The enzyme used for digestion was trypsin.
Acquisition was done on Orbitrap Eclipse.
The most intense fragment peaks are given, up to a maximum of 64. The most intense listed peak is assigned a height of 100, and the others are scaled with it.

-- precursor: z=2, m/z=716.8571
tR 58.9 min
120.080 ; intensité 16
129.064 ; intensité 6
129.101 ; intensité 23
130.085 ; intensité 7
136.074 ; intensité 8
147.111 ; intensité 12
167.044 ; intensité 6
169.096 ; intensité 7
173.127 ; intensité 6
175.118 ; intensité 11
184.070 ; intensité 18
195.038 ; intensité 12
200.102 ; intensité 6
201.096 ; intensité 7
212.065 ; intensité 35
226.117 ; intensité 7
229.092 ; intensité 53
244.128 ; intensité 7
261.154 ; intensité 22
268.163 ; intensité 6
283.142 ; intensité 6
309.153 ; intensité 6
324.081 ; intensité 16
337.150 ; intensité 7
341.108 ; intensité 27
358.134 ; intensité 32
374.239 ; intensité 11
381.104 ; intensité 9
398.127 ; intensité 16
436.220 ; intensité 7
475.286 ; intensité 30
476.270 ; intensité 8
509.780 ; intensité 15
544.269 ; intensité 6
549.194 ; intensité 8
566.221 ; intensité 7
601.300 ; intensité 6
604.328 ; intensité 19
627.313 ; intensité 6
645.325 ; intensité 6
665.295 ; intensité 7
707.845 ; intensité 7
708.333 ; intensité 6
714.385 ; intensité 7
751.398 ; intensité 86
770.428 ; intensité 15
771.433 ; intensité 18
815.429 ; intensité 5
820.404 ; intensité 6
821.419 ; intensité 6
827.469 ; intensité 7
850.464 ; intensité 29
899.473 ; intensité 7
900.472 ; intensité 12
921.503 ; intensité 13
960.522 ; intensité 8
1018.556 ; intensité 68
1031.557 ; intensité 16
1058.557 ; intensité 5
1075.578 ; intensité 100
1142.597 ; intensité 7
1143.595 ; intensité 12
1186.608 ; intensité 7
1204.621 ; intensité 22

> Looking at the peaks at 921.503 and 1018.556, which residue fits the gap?
Between the peaks lies a gap of 97.053, matching proline (P), for which the residue mass is 97.053.

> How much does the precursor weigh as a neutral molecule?
Using (m/z − 1.00728) × 2, the mass is 1431.700 Da.

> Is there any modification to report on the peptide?
Negative.

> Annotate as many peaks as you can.
1075.578: y10 | 751.398: y6 | 1018.556: y9 | 229.092: b2 | 212.065: b2-17 | 358.134: b3 | 475.286: y4 | 850.464: y7 | 341.108: b3-17 | 129.101: y1-18 | 261.154: y2 | 1204.621: y11 | 604.328: y5 | 398.127: b4-17 | 120.080: imm F | 509.780: y9^2 | 921.503: y8 | 147.111: y1 | 374.239: y3 | 1186.608: y11-18 | 130.085: y1-17 | 169.096: int. PA | 244.128: y2-17 | 665.295: b7-17 | 201.096: a2 | 707.845: p-18^2 | 566.221: b6-17 | 226.117: int. GPA | 708.333: p-17^2 | 268.163: int. PAV | 645.325: int. PAVFET | 1058.557: y10-17

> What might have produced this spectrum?
* NNEGPAVFETLNK	high, 99%

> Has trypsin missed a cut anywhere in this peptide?
Count: 0.

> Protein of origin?
Chloroplast lumen common family protein (KIW84_052083, A0A9D4WP59, Pisum sativum), residues 220 to 232.

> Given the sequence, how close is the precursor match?
The error is +0.2 ppm, given a calculated m/z of 716.8570.